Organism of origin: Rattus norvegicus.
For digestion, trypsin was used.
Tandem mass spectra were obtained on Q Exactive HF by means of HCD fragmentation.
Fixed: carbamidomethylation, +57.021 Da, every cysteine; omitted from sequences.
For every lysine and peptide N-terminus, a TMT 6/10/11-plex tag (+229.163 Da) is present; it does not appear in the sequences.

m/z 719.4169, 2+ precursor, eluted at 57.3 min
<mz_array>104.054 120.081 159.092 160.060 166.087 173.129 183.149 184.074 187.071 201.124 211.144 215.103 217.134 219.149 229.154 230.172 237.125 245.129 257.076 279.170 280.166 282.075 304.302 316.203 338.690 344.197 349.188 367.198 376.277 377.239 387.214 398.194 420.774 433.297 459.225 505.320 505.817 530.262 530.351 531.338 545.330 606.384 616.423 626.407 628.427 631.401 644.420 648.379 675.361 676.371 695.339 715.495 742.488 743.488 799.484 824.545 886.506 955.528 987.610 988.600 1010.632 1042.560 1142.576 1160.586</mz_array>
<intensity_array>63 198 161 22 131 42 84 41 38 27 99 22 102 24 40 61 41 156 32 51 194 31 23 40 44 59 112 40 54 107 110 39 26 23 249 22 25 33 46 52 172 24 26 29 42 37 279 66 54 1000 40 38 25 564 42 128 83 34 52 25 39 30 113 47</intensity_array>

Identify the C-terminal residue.
F = phenylalanine.

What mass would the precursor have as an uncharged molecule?
Neutral mass: 1436.819 Da; formula: (m/z − 1.00728) × 2.

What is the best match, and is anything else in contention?
LTSLVPFVDAF (confidence 0.99)

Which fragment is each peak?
{"immonium F": 120.081, "y(1)": 166.087, "cleaved tag": 230.172, "y(2)": 237.125, "internal VPF": 344.197, "internal PFVD": 459.225, "internal PFVDA": 530.262, "b(3)": 531.338, "a(4)": 616.423, "b(4)-18": 626.407, "b(4)": 644.420, "y(6)": 695.339, "a(5)": 715.495, "b(5)": 743.488, "b(7)": 987.610}

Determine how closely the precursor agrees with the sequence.
Calculated m/z 719.4132 implies an error of +5.2 ppm.

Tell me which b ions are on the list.
b3, b4, b5 and b7.

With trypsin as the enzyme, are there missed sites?
None were missed.

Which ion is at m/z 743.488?
The ion b(5) gives the peak at m/z 743.488; it corresponds to the first 5 residues (LTSLV), charge 1+.